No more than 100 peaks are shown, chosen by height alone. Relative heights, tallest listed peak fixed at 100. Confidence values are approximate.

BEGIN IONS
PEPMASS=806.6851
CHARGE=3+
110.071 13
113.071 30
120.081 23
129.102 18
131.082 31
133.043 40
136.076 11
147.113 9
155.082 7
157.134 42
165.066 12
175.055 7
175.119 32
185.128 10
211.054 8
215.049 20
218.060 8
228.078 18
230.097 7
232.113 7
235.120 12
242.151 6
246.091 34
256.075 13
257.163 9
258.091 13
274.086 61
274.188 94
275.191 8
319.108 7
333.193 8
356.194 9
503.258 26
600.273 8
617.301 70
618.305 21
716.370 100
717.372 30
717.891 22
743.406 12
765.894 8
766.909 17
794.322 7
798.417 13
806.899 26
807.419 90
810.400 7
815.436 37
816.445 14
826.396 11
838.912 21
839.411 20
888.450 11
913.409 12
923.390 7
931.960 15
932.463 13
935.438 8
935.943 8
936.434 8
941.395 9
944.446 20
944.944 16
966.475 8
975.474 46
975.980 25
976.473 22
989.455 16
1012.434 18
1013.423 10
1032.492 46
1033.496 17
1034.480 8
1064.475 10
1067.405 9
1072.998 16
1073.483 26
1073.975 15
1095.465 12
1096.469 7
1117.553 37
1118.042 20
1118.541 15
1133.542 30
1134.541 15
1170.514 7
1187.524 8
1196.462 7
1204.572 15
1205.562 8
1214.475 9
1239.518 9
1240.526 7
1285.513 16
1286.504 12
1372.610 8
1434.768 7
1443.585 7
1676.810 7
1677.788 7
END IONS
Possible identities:
1. (+42.01)-AC(+57.02)PC(+57.02)PHTNSFATGC(+57.02)VVNGGDVR - about even, 60%
Measured neutral mass: 2417.033 Da
Annotated peaks: {"110.071": "imm. H", "120.081": "imm. F", "133.043": "imm. C(cam)", "175.119": "y(1)", "218.060": "internal GC(+57.02)", "230.097": "internal C(+57.02)P-28", "235.120": "internal PH", "246.091": "a(2)", "256.075": "b(2)-18", "257.163": "y(2)-17", "258.091": "internal C(+57.02)P", "274.086": "b(2)", "274.188": "y(2)", "275.191": "y(2) isotope", "319.108": "internal TGC(+57.02)", "503.258": "y(5)", "600.273": "y(6)-17", "617.301": "y(6)", "618.305": "y(6) isotope", "716.370": "y(7)", "717.372": "y(7) isotope", "798.417": "y(8)-17", "815.436": "y(8)", "816.445": "y(8) isotope", "935.438": "y(18)-18^2", "935.943": "y(18)-18^2 isotope", "944.446": "y(18)^2", "944.944": "y(18)^2 isotope", "975.474": "y(9)", "976.473": "y(9) isotope", "1032.492": "y(10)", "1033.496": "y(10) isotope", "1064.475": "y(20)-17^2", "1067.405": "b(9)", "1133.542": "y(11)", "1134.541": "y(11) isotope", "1196.462": "b(10)-18", "1204.572": "y(12)", "1214.475": "b(10)", "1285.513": "b(11)", "1443.585": "b(13)"}

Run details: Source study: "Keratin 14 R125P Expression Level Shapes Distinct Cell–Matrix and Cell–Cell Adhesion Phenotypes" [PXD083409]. Organism(s): Homo sapiens. Conditions of this sample: material: integrin adhesion complexes from keratinocytes; time: 72 h culture; extract: DTBP-crosslinked integrin adhesion complex isolation, in-gel trypsin digestion. Protease: trypsin. Acquisition was done on Q Exactive HF.